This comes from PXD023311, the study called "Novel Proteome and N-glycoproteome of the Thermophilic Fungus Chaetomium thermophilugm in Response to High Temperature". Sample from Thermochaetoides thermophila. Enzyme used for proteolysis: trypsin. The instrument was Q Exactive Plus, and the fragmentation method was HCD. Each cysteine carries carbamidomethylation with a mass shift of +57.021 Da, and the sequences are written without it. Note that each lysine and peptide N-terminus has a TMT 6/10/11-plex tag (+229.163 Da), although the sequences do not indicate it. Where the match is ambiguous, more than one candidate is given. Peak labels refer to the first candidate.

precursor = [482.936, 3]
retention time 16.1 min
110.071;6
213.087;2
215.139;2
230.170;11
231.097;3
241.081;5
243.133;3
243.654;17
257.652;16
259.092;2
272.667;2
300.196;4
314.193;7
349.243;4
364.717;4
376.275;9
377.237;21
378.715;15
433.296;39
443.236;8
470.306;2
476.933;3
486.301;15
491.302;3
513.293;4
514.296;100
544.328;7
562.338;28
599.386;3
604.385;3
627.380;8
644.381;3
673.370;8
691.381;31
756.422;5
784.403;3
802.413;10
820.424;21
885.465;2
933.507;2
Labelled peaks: 376.275 -> y1 +K, 433.296 -> y2 +G, 562.338 -> y3 +E, 691.381 -> y4 +E, 820.424 -> y5 +E, 933.507 -> y6 +I, 377.237 -> b1 +F, 514.296 -> b2 +H, 257.652 -> b2^2+, 627.380 -> b3 +I, 314.193 -> b3^2+, 756.422 -> b4 +E, 378.715 -> b4^2+, 885.465 -> b5 +E, 443.236 -> b5^2+, 544.328 -> y3-H2O, 272.667 -> y3-H2O^2+, 673.370 -> y4-H2O, 802.413 -> y5-H2O, 349.243 -> a1, 486.301 -> a2, 599.386 -> a3, 476.933 -> prec-H2O^3+, 215.139 -> internal-IE-CO, 231.097 -> internal-EE-CO, 241.081 -> internal-EE-H2O, 243.133 -> internal-IE, 259.092 -> internal-EE, 110.071 -> imm H, 230.170 -> whole tag
ID: FHIEEEGK
How sure: very high, 99%
Mods: only the fixed ones
Monoisotopic mass: 1445.7920 Da
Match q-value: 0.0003
From protein: Phosphoglycerate kinase (CTHT_0037370, G0S7X8)
Location: 124-131
Species: Chaetomium thermophilum
Precursor neutral mass: 1445.786 Da